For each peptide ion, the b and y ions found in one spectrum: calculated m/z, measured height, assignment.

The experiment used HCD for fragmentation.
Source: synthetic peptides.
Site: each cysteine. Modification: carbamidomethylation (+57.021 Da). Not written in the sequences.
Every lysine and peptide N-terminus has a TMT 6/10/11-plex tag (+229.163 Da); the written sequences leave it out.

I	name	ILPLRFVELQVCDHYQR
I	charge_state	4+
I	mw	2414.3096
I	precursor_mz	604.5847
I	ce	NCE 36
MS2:
599.381 | 1000 (b(8)++)
719.953 | 870 (b(10)++)
655.924 | 690 (b(9)++)
878.357 | 500 (y(6))
603.300 | 440 (y(4))
466.241 | 390 (y(3))
718.327 | 290 (y(5))
907.016 | 290 (b(13)++)
302.154 | 260 (y(4)++)
977.426 | 220 (y(7))
456.338 | 210 (b(2))
175.119 | 190 (y(1))
769.487 | 170 (b(11)++)
439.682 | 150 (y(6)++)
534.860 | 150 (b(7)++)
343.254 | 130 (b(1))
485.326 | 120 (b(6)++)
303.178 | 110 (y(2))
411.792 | 80 (b(5)++)
489.217 | 70 (y(7)++)
650.699 | 70 (b(14)+++)
980.497 | 60 (y(15)++)
359.667 | 40 (y(5)++)
849.502 | 40 (b(12)++)
1197.756 | 40 (b(8))
1310.840 | 40 (b(9))
609.788 | 30 (y(9)++)
747.740 | 30 (b(16)+++)
1037.039 | 30 (y(16)++)
1105.484 | 30 (y(8))
553.246 | 20 (y(8)++)
1438.898 | 20 (b(10))

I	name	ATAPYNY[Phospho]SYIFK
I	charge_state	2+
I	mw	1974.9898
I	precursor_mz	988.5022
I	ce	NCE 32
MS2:
473.292 | 1000 (b(3))
402.255 | 540 (b(2))
523.344 | 500 (y(2))
376.276 | 470 (y(1))
301.207 | 380 (b(1))
1503.712 | 340 (y(9))
636.428 | 180 (y(3))
886.524 | 120 (y(5))
752.360 | 110 (y(9)++)
733.408 | 80 (b(5))
799.492 | 80 (y(4))
847.451 | 70 (b(6))
1453.660 | 70 (b(10))
1574.749 | 70 (y(10))
1243.596 | 60 (y(7))
1340.576 | 60 (b(9))
1675.797 | 50 (y(11))
1090.481 | 40 (b(7))
1129.553 | 40 (y(6))
1177.513 | 40 (b(8))
1406.660 | 40 (y(8))
1600.729 | 40 (b(11))
570.345 | 30 (b(4))
787.878 | 20 (y(10)++)

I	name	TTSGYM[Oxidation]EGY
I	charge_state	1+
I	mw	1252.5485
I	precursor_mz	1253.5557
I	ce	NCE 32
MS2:
739.382 | 1000 (b(5))
576.319 | 560 (b(4))
519.298 | 370 (b(3))
331.218 | 340 (b(1))
432.266 | 330 (b(2))
1015.460 | 200 (b(7))
886.418 | 170 (b(6))
1072.482 | 90 (b(8))
239.103 | 20 (y(2))
515.181 | 20 (y(4))
182.081 | 10 (y(1))

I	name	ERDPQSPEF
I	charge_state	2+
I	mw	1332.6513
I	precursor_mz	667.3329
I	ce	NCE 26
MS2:
630.341 | 1000 (b(3))
584.793 | 780 (b(8)++)
704.325 | 730 (y(6))
392.182 | 400 (y(3))
942.484 | 340 (b(6))
471.746 | 250 (b(6)++)
479.214 | 160 (y(4))
428.230 | 140 (b(5)++)
855.452 | 120 (b(5))
515.314 | 60 (b(2))
975.453 | 60 (y(8))
359.213 | 50 (b(1))
520.272 | 40 (b(7)++)

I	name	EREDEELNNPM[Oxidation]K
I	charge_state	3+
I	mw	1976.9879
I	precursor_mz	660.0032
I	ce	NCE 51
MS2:
380.195 | 1000 (b(4)++)
376.276 | 650 (y(1))
509.238 | 290 (b(6)++)
759.383 | 260 (b(4))
444.717 | 250 (b(5)++)
359.213 | 180 (b(1))
258.161 | 130 (b(2)++)
1017.469 | 110 (b(6))
888.426 | 90 (b(5))
322.682 | 80 (b(3)++)
523.311 | 70 (y(2))
515.314 | 60 (b(2))
622.801 | 60 (b(8)++)
644.357 | 60 (b(3))
310.686 | 40 (y(3)++)
565.780 | 40 (b(7)++)
1244.596 | 30 (b(8))
620.364 | 20 (y(3))
1130.553 | 10 (b(7))

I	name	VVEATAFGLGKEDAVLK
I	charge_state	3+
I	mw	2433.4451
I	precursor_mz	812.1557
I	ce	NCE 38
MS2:
329.239 | 1000 (b(1))
888.501 | 810 (b(13)++)
376.276 | 770 (y(1))
659.465 | 690 (y(4))
557.350 | 600 (b(3))
1053.614 | 530 (y(16)++)
428.307 | 500 (b(2))
489.360 | 500 (y(2))
1004.561 | 430 (b(8))
628.387 | 380 (b(4))
800.472 | 370 (b(6))
729.434 | 360 (b(5))
939.559 | 330 (y(14)++)
1004.080 | 320 (y(15)++)
744.464 | 300 (y(10)++)
924.019 | 300 (b(14)++)
973.554 | 290 (b(15)++)
817.998 | 280 (y(11)++)
774.492 | 240 (y(5))
947.540 | 240 (b(7))
853.516 | 230 (y(12)++)
903.535 | 230 (y(6))
904.040 | 230 (y(13)++)
766.466 | 190 (b(11)++)
588.428 | 180 (y(3))
1030.096 | 180 (b(16)++)
830.987 | 150 (b(12)++)
1117.646 | 150 (b(9))
715.953 | 140 (y(9)++)
630.900 | 120 (y(7)++)
1317.814 | 110 (y(8))
330.236 | 80 (y(4)++)
1487.920 | 70 (y(10))
1174.667 | 50 (b(10))
1634.988 | 50 (y(11))
1706.025 | 30 (y(12))
1430.898 | 20 (y(9))
1775.994 | 20 (b(13))

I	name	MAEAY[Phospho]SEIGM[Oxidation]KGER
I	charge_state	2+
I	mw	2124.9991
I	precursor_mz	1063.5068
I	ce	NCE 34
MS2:
561.290 | 1000 (b(3))
175.119 | 720 (y(1))
432.248 | 720 (b(2))
632.328 | 400 (b(4))
1091.432 | 280 (b(7))
718.441 | 230 (y(4))
875.357 | 230 (b(5))
922.498 | 230 (y(6))
1204.516 | 190 (b(8))
1035.582 | 170 (y(7))
976.451 | 160 (b(13)++)
883.405 | 130 (y(13)++)
304.162 | 120 (y(2))
962.389 | 110 (b(6))
783.365 | 60 (y(11)++)
1261.537 | 60 (b(9))
865.476 | 50 (y(5))
1565.723 | 50 (y(11))
1251.656 | 40 (y(9))

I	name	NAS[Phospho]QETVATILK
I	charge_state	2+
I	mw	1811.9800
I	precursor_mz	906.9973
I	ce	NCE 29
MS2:
376.276 | 1000 (y(1))
489.360 | 550 (y(2))
774.529 | 390 (y(5))
344.213 | 380 (b(1))
415.250 | 350 (b(2))
974.645 | 260 (y(7))
873.597 | 230 (y(6))
703.492 | 190 (y(4))
602.444 | 180 (y(3))
1231.746 | 180 (y(9))
839.350 | 100 (b(5))
1103.687 | 100 (y(8))
1110.503 | 80 (b(8))
1039.466 | 60 (b(7))

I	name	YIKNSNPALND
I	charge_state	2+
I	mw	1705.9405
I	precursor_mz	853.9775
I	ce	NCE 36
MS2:
532.829 | 1000 (b(5)++)
393.234 | 270 (b(1))
730.437 | 270 (b(9)++)
1064.651 | 180 (b(5))
506.318 | 140 (b(2))
643.305 | 80 (y(6))
863.576 | 80 (b(3))
248.088 | 50 (y(2))
589.850 | 40 (b(6)++)
977.618 | 40 (b(4))
787.459 | 30 (b(10)++)
1201.637 | 30 (y(9))
638.377 | 10 (b(7)++)
1314.721 | 10 (y(10))

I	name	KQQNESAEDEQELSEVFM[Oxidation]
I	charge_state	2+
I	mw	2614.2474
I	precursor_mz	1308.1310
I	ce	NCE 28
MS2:
1152.074 | 1000 (b(16)++)
1102.540 | 650 (b(15)++)
1225.608 | 420 (b(17)++)
994.502 | 360 (b(13)++)
937.960 | 300 (b(12)++)
313.122 | 280 (y(2))
1038.018 | 200 (b(14)++)
744.888 | 100 (b(9)++)
166.053 | 90 (y(1))
1244.700 | 80 (b(7))
412.190 | 70 (y(3))
873.439 | 70 (b(11)++)
628.265 | 60 (y(5))
1086.631 | 60 (b(5))
1488.769 | 60 (b(9))
587.428 | 50 (b(1))
741.349 | 40 (y(6))
809.410 | 40 (b(10)++)
1173.663 | 40 (b(6))
1373.743 | 40 (b(8))
541.233 | 30 (y(4))
715.487 | 30 (b(2))
843.545 | 30 (b(3))
1127.493 | 30 (y(9))
870.391 | 20 (y(7))
957.588 | 20 (b(4))
998.450 | 20 (y(8))
1617.812 | 20 (b(10))

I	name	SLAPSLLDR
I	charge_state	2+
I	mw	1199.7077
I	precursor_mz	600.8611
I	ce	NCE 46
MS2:
175.119 | 1000 (y(1))
317.202 | 990 (b(1))
430.286 | 740 (b(2))
501.323 | 740 (b(3))
290.146 | 70 (y(2))
598.376 | 40 (b(4))
403.230 | 30 (y(3))
516.314 | 20 (y(4))
603.346 | 20 (y(5))

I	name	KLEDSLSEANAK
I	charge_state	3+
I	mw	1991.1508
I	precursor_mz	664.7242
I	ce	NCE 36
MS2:
472.794 | 1000 (b(4)++)
516.310 | 460 (b(5)++)
680.890 | 340 (b(8)++)
561.356 | 290 (y(3))
572.853 | 280 (b(6)++)
616.369 | 280 (b(7)++)
632.393 | 260 (y(4))
376.276 | 250 (y(1))
447.313 | 230 (y(2))
848.468 | 180 (y(6))
415.281 | 150 (b(3)++)
716.408 | 150 (b(9)++)
761.435 | 100 (y(5))
1048.584 | 100 (y(8))
773.430 | 90 (b(10)++)
294.218 | 60 (b(1)++)
944.582 | 60 (b(4))
1031.614 | 50 (b(5))
350.760 | 40 (b(2)++)
587.428 | 40 (b(1))
808.948 | 40 (b(11)++)
961.552 | 30 (y(7))
1144.698 | 30 (b(6))
1163.611 | 30 (y(9))
700.512 | 20 (b(2))
829.555 | 20 (b(3))
1231.730 | 20 (b(7))
1292.653 | 20 (y(10))
1360.772 | 20 (b(8))
1405.737 | 20 (y(11))
1431.810 | 10 (b(9))

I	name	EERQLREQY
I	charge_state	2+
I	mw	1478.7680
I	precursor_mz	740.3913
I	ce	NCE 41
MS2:
561.289 | 1000 (y(8)++)
585.825 | 825 (b(7)++)
836.426 | 800 (y(6))
359.213 | 750 (b(1))
649.854 | 750 (b(8)++)
488.255 | 675 (b(2))
521.304 | 625 (b(6)++)
885.499 | 475 (b(5))
182.081 | 450 (y(1))
708.367 | 400 (y(5))
644.357 | 375 (b(3))
496.767 | 350 (y(7)++)
992.527 | 300 (y(7))
1121.570 | 275 (y(8))
386.711 | 200 (b(4)++)

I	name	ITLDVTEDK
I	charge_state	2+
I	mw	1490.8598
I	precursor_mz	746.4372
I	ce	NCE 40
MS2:
376.276 | 1000 (y(1))
672.413 | 970 (b(4))
343.254 | 650 (b(1))
444.302 | 480 (b(2))
721.393 | 260 (y(4))
491.303 | 220 (y(2))
820.461 | 210 (y(5))
620.345 | 150 (y(3))
771.481 | 150 (b(5))
557.386 | 140 (b(3))
935.488 | 100 (y(6))
1149.620 | 90 (y(8))
1116.599 | 70 (b(8))
872.529 | 60 (b(6))
1048.572 | 50 (y(7))
1001.572 | 40 (b(7))